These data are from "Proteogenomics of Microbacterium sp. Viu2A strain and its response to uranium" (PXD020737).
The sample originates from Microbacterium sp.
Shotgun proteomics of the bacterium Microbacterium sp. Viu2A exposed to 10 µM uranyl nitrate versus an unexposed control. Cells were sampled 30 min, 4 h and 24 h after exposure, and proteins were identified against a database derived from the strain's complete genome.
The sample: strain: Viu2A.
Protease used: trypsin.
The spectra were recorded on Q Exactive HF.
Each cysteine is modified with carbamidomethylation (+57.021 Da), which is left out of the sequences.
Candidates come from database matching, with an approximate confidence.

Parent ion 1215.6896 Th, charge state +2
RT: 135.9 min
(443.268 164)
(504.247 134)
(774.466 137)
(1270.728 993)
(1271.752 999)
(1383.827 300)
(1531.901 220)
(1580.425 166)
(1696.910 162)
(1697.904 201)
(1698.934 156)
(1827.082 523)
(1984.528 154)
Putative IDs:
1. GALFDTPVVFLPQSAILGTGTVVK | weak, 60%
Matched peaks: 443.268 internal PVVF; 504.247 b5; 774.466 y8; 1270.728 y13; 1383.827 y14